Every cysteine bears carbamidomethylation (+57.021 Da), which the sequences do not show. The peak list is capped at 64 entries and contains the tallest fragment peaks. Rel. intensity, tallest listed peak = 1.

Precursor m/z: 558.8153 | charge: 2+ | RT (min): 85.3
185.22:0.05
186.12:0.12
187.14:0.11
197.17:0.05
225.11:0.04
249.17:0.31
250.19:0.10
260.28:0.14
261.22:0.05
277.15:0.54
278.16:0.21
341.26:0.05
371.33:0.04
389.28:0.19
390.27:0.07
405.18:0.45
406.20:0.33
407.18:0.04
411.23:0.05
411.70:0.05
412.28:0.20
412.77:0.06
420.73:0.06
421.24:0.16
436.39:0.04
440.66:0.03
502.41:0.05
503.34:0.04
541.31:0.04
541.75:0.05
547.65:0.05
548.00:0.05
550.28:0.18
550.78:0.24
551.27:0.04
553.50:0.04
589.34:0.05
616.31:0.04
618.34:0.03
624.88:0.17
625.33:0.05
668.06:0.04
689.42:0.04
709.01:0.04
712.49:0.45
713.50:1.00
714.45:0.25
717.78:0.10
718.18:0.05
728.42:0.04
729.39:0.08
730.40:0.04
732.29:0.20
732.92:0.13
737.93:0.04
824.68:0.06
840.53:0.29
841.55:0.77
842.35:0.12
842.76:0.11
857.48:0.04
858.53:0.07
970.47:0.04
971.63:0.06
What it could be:
1. FEQPLLELK (prob. 99%)
PTMs: none | Elemental formula: C53H85N11O15 | Calculated mass: 1115.6227 Da | Matched intensity: 29% | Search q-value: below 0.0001 | Protein: Peptidase M16C associated domain-containing protein (AB1Y20_010073, A0AB34K3E1) | Position in protein: 487-495 | Protein's organism: Prymnesium parvum
Peak labels:
185.22:0.05 ?
186.12:0.12 ?
187.14:0.11 ?
197.17:0.05 ?
225.11:0.04 ?
249.17:0.31 a2
250.19:0.10 ?
260.28:0.14 y2
261.22:0.05 ?
277.15:0.54 b2
278.16:0.21 ?
341.26:0.05 ?
371.33:0.04 y3-H2O
389.28:0.19 y3
390.27:0.07 ?
405.18:0.45 b3
406.20:0.33 ?
407.18:0.04 ?
411.23:0.05 ?
411.70:0.05 ?
412.28:0.20 ?
412.77:0.06 ?
420.73:0.06 ?
421.24:0.16 ?
436.39:0.04 ?
440.66:0.03 ?
502.41:0.05 ?
503.34:0.04 ?
541.31:0.04 ?
541.75:0.05 ?
547.65:0.05 ?
548.00:0.05 ?
550.28:0.18 ?
550.78:0.24 ?
551.27:0.04 ?
553.50:0.04 ?
589.34:0.05 ?
616.31:0.04 ?
618.34:0.03 ?
624.88:0.17 ?
625.33:0.05 ?
668.06:0.04 ?
689.42:0.04 ?
709.01:0.04 ?
712.49:0.45 y6
713.50:1.00 ?
714.45:0.25 ?
717.78:0.10 ?
718.18:0.05 ?
728.42:0.04 b6
729.39:0.08 ?
730.40:0.04 ?
732.29:0.20 ?
732.92:0.13 ?
737.93:0.04 ?
824.68:0.06 ?
840.53:0.29 y7
841.55:0.77 ?
842.35:0.12 ?
842.76:0.11 ?
857.48:0.04 b7
858.53:0.07 ?
970.47:0.04 b8
971.63:0.06 ?

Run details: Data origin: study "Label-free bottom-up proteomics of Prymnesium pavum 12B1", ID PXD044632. Derived from Prymnesium parvum. Sample conditions: strain: 12B1; material: lyophilized cell pellet; extract: tryptic peptides (urea/SDS lysate). Digestion of the proteins employed trypsin. How were the spectra acquired? On Orbitrap Fusion, using CID. Expect fragment mass errors of up to 0.5 m/z.